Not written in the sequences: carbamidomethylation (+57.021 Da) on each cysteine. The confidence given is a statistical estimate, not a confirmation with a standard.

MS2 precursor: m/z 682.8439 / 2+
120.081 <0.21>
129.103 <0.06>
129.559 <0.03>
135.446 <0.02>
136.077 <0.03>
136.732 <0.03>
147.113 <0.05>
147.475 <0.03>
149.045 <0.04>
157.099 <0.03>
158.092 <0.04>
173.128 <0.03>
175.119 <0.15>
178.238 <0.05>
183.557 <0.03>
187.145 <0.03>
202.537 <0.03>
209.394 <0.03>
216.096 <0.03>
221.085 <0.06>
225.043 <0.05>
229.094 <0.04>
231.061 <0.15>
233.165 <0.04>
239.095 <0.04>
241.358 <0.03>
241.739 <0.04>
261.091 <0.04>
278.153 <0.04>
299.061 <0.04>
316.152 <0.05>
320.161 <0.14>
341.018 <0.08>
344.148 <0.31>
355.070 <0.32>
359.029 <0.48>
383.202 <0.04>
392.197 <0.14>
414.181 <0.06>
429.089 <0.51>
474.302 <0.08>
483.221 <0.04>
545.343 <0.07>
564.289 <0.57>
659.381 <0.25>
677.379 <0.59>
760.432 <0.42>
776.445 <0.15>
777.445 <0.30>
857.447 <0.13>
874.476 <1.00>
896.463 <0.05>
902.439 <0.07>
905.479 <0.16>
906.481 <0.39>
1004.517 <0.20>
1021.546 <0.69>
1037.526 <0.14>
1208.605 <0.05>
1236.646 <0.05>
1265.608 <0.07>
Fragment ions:
mz,ion
120.081,imm F
158.092,y1-NH3
175.119,y1
231.061,b2
316.152,a3
344.148,b3
474.302,y4
545.343,y5
659.381,y6
760.432,y7
857.447,y8-NH3
874.476,y8
1004.517,y9-NH3
1021.546,y9
Sequence: DDLFNTNASIVR
Confidence in the match: confident, 99%
Could also be: nothing close
Mods: none; Molecular formula: C58H93N17O21; Error: +0.0 ppm; Matched intensity: 41%; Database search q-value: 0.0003; Protein match: Malate dehydrogenase (LOC113495992, A0A7E5VRR1); Protein's organism: Trichoplusia ni; Order taken from the database: S9-V11

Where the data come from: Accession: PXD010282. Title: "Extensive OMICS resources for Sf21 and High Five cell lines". Organisms in this study: Spodoptera frugiperda and Trichoplusia ni. Conditions of this sample: strain: High Five; material: cells; extract: tryptic peptides, high pH reversed-phase prefractionated; method: MaxQuant Andromeda peak list, HCD FTMS. The peptides result from digestion with trypsin. Note that fragments of known charge are reported as if singly charged.